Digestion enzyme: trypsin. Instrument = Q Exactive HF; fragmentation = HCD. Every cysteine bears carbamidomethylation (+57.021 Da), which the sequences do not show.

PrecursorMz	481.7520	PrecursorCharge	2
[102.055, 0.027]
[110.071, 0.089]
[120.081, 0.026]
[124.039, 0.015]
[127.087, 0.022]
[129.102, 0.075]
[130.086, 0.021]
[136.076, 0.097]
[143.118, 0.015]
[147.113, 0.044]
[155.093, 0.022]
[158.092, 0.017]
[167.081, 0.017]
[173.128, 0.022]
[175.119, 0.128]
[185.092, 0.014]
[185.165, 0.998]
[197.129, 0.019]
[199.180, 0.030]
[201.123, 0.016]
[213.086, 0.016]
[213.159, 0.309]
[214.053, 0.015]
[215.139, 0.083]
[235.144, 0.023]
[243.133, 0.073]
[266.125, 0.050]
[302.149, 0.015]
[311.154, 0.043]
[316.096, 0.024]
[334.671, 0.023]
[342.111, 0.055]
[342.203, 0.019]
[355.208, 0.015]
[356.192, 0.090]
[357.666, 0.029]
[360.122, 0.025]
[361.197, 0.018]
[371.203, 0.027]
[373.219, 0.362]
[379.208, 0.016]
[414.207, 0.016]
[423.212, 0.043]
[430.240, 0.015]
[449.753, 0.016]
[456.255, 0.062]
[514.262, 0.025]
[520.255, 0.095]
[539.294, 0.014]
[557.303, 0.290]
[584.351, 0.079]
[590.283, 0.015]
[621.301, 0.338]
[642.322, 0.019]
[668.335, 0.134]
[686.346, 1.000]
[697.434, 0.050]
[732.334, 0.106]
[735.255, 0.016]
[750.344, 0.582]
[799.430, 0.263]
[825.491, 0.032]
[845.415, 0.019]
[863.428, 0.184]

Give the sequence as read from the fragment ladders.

Precursor neutral mass is 961.489 Da (m/z 481.7520, charge state 2+).

Stepping through the y ions from the C-terminus, beginning from water plus a proton (19.018):
y1 175.119: +156.101 = R
y3 373.219: +198.100 = a gap that fits P + T (order open)
y4 520.255: +147.036 = M(+15.99)
y5 621.301: +101.046 = T
y6 750.344: +129.043 = E
y7 863.428: +113.084 = L/I
How far from the last y ion to MH+? 99.07 = V

The b ladder begins at 1.007 (a proton) and is read from the N-terminus:
b2 213.159: +212.152 = a gap that fits L/I + V (order open)
b3 342.203: +129.044 = E
b5 590.283: +248.080 = a gap that fits M(+15.99) + T (order open)
How far from the last b ion to MH+ minus water? 354.20 = unidentified residues

Putting the steps together: VLETM[+15.9949][gap 198.100]R. This is not a full sequence. L = Leu or Ile.

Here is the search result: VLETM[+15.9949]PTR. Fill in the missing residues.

198.100 Da is PT, whose residues add up to 198.100.
The peptide's calculated mass is 961.490 Da.

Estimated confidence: 99%
Fragment matches:
y6-CH4SO: 686.346
a2: 185.165
y6: 750.344
y3: 373.219
y5: 621.301
b2: 213.159
y5-CH4SO: 557.303
y7-CH4SO: 799.430
y7: 863.428
y1: 175.119
y6-H2O: 732.334
y4: 520.255
y3-NH3: 356.192
internal LE-CO: 215.139
internal LE: 243.133
y4-CH4SO: 456.255
y7-H2O^2: 423.212
y5^2: 311.154
E immonium: 102.055
y7-H2O: 845.415
b3: 342.203
y1-NH3: 158.092
precursor-CH4SO^2: 449.753
y3-H2O: 355.208
y5-H2O^2: 302.149
b5: 590.283